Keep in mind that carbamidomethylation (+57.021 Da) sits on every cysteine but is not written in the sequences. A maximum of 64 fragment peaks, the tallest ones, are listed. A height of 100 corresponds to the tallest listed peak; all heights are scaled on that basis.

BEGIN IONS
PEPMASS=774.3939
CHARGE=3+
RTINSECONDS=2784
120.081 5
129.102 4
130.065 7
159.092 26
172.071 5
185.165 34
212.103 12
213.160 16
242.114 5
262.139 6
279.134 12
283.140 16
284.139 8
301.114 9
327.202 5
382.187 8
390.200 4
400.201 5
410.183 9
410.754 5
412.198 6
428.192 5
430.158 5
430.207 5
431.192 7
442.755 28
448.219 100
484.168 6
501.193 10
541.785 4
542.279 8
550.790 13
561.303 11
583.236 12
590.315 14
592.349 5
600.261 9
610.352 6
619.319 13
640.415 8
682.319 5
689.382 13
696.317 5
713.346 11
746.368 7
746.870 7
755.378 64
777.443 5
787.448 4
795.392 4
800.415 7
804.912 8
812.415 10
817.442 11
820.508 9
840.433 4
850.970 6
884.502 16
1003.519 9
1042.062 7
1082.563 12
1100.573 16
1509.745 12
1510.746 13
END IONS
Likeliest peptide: IVNGEEAVPGS(-18.01)WPWQVSLQDK (prob. 85%)
Modifications: dehydration on S11 | Formula: C106H157N27O32 | Theoretical neutral mass: 2320.1488 Da | Error: +4.8 ppm | Intensity explained: 53% | Source protein: Chymotrypsinogen A (P00766) | Location: 16-36 | Taxon: Bos taurus
Peaks accounted for: y2 at 262.139 | y3 at 390.200 | y5 at 590.315 | y6 at 689.382 | y7 at 817.442 | y8 at 1003.519 | y9 at 1100.573 | y9^2+ at 550.790 | y13 at 1509.745 | y13^2+ at 755.378 | y14^2+ at 804.912 | y15^2+ at 840.433 | b2 at 213.160 | b3 at 327.202 | b7 at 713.346 | b8 at 812.415 | y1-H2O at 129.102 | y7-NH3 at 800.415 | y9-H2O at 1082.563 | y9-H2O^2+ at 541.785 | y9-NH3^2+ at 542.279 | y13-H2O^2+ at 746.368 | y13-NH3^2+ at 746.870 | b7-NH3 at 696.317 | b8-NH3 at 795.392 | a2 at 185.165 | int NG at 172.071 | int WP at 284.139 | int NGE at 301.114 | int PGS(-18.01)W at 410.183 | int PWQ at 412.198 | int NGEE at 430.158 | imm W at 159.092 | y13 isotope at 1510.746

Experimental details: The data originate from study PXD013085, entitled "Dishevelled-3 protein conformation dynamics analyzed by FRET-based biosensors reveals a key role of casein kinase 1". The sample originates from Homo sapiens. The sample: strain: HEK293; material: immunoprecipitated FLAG-DVL3 gel band from cells; genotype: FLAG-DVL3 overexpression; extract: in-gel trypsin/chymotrypsin digest, unenriched; method: nanoLC-MS/MS DDA HCD, 65 min gradient. Protease for the digest: trypsin. Fragmentation method: HCD.